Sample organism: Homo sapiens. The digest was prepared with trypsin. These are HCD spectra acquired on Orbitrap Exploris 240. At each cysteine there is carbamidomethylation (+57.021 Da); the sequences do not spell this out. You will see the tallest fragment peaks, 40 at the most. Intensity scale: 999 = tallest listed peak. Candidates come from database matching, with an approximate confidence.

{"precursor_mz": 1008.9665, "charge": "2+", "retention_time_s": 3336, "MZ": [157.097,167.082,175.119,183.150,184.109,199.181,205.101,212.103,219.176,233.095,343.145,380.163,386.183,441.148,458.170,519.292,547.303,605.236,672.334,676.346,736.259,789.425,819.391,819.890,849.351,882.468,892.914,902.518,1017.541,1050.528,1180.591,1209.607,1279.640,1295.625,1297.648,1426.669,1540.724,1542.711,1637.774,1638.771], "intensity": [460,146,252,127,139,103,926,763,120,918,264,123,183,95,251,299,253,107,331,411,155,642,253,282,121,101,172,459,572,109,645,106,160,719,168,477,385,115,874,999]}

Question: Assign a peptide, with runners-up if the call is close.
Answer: TMFPNMDYDIIECVLR (confidence 0.99)

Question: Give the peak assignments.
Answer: {"175.119": "y1", "547.303": "y4", "676.346": "y5", "789.425": "y6", "902.518": "y7", "1017.541": "y8", "1180.591": "y9", "1295.625": "y10", "1426.669": "y11", "1540.724": "y12", "1637.774": "y13", "819.391": "y13²⁺", "892.914": "y14²⁺", "233.095": "b2", "380.163": "b3", "205.101": "a2", "184.109": "int PN-CO", "212.103": "int PN", "343.145": "int PNM", "458.170": "int PNMD", "736.259": "int PNMDYD", "819.890": "y13²⁺ iso1", "1638.771": "y13 iso1"}

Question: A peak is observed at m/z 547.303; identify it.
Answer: The ion y4 gives the peak at m/z 547.303; it corresponds to the last 4 residues (CVLR), charge 1+.